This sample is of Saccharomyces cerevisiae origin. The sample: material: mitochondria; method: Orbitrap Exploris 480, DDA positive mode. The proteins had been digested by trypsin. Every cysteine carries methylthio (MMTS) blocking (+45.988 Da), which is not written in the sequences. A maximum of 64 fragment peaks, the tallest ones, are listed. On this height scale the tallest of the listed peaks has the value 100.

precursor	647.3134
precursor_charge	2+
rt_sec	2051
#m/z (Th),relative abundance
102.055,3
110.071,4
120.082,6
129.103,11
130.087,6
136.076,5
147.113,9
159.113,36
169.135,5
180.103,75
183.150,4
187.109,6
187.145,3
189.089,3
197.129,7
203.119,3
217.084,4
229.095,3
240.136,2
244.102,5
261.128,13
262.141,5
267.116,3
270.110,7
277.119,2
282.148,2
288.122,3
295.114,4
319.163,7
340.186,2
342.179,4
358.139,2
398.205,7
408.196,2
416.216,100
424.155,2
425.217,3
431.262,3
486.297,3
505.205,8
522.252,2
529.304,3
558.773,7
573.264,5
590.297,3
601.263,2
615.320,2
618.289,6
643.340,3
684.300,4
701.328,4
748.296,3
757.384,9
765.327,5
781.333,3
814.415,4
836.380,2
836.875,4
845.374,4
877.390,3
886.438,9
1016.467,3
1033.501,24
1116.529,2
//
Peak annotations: 147.113 (y1), 262.141 (y2), 319.163 (y3), 416.216 (y4), 529.304 (y5), 643.340 (y6), 757.384 (y7), 886.438 (y8), 1033.501 (y9), 261.128 (b2), 408.196 (b3), 765.327 (b6), 129.103 (y1-H2O), 130.087 (y1-NH3), 398.205 (y4-H2O), 1016.467 (y9-NH3), 197.129 (b2-CH4SO), 701.328 (b6-CH4SO), 748.296 (b6-NH3), 814.415 (b7-CH4SO), 229.095 (int(NN)), 267.116 (int(M(ox)F-CO)), 270.110 (int(PGD)), 277.119 (int(FE)), 295.114 (int(M(ox)F)), 342.179 (int(NNI)), 358.139 (int(ENN)), 424.155 (int(M(ox)FE)), 505.205 (int(FENN)), 102.055 (imm. E), 120.082 (imm. F)
Proposed sequence: IM(ox)FENNIPGDK [near certain, 99%]
Share of listed intensity explained: 56% | Bonds covered: 9 of 10 | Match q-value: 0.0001 | Protein: Small ribosomal subunit protein bS21m (MRP21, P38175) | Residues: 123-133 | Taxon: Saccharomyces cerevisiae | Observed mass: 1292.612 Da